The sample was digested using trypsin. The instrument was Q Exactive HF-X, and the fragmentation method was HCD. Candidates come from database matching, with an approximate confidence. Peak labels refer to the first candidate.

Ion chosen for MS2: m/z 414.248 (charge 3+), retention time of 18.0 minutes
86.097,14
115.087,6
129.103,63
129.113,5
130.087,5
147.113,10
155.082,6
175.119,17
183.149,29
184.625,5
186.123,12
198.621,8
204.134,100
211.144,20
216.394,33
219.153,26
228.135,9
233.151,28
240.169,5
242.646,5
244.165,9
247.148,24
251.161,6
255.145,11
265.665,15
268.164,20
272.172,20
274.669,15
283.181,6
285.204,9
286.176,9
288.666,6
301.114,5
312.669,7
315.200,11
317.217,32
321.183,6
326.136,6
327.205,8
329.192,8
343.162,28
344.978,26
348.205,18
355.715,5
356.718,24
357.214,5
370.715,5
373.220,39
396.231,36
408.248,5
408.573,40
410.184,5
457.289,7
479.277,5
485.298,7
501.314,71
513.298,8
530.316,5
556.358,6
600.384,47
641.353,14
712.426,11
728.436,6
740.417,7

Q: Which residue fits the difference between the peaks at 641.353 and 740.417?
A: Spacing 99.064 -> valine (V), residue mass 99.068.

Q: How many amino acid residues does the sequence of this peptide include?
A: It has 10 residues.

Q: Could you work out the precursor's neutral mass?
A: Using (m/z − 1.00728) × 3, the mass is 1239.722 Da.

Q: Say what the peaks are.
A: {"y_1": 175.119, "y_2": 272.172, "y_3": 373.220, "y_4": 501.314, "y_4^2": 251.161, "y_5": 600.384, "y_6": 728.436, "b_2": 285.204, "b_4": 513.298, "b_5": 641.353, "b_5^2": 321.183, "b_6": 740.417, "b_6^2": 370.715, "y_2-NH3": 255.145, "y_4-NH3^2": 242.646, "y_6-H2O^2": 355.715, "b_5-NH3^2": 312.669, "a_1": 129.113, "a_6": 712.426, "precursor-H2O^3": 408.248, "precursor-NH3^3": 408.573, "int. KTP": 327.205}

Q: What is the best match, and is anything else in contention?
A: RKPMQVKTPR [0.99]

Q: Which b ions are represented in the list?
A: b2, b4, b5 and b6.

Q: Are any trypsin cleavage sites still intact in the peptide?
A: Yes, 2: after R1 and K7.